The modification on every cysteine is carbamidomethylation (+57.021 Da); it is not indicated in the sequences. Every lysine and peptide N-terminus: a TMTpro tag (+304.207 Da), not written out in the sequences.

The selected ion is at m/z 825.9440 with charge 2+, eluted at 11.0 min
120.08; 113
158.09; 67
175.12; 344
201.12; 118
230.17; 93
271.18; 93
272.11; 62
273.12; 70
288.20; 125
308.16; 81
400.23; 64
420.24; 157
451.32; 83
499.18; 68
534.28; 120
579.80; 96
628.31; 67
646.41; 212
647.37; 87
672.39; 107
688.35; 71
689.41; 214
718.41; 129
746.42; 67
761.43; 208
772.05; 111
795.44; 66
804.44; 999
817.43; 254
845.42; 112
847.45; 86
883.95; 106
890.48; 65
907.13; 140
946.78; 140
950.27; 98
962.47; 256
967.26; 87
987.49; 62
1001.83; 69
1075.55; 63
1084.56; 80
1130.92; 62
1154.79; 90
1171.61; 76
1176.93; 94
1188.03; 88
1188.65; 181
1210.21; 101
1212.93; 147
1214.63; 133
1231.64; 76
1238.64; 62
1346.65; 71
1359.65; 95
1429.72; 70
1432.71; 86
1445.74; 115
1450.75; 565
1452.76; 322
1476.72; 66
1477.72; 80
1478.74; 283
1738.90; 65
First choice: DNLAEDIMR(cit)LR
Posterior probability: 80%
Competing matches: something unlisted 20%
Marked peaks: 804.44: y6 | 175.12: y1 | 962.47: b6 | 817.43: precursor-NH3++ | 689.41: y5 | 420.24: b1 | 1214.63: y10-NH3 | 718.41: b4 | 288.20: y2 | 534.28: b2 | 672.39: y5-NH3 | 271.18: y2-NH3 | 647.37: b3 | 847.45: b5 | 1231.64: y10 | 1346.65: b9-NH3 | 158.09: y1-NH3 | 1075.55: b7 | 987.49: y8-NH3

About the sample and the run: The sample under study is from Homo sapiens. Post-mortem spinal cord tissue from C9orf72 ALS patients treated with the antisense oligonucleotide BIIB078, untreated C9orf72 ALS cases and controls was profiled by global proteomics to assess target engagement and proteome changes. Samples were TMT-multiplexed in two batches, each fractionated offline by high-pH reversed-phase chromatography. Sample details: run type: fraction series; material: spinal cord tissue; extract: high-pH reversed-phase peptide fraction; fraction: 60. Proteolytic enzyme: trypsin. Peptides were fragmented with HCD and the spectra were recorded on Orbitrap Astral.